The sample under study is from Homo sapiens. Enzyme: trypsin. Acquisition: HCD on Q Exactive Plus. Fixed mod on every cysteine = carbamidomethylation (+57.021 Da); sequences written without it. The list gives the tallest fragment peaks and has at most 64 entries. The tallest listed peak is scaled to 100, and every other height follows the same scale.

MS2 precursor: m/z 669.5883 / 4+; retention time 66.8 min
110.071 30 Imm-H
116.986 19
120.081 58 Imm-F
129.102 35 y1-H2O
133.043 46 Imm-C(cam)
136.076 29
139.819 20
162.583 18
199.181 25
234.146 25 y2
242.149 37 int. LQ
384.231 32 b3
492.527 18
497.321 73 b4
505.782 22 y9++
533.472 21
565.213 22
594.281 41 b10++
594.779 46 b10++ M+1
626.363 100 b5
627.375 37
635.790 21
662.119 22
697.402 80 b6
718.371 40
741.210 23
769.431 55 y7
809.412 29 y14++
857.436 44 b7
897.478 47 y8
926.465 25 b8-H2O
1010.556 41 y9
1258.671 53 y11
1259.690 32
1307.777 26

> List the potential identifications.
RINLEACSNEMVTFLQGELHVSK (99%)

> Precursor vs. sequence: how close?
Taking 669.5875 as the calculated m/z, the error equals +1.3 ppm.

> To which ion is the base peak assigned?
The peak at m/z 626.363 is the ion b5, which here means the first 5 residues (RINLE), charge 1+.

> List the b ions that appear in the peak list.
b3, b4, b5, b6, b7 and b10.

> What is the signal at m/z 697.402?
The ion b6 accounts for m/z 697.402: the first 6 residues (RINLEA), charge 1+.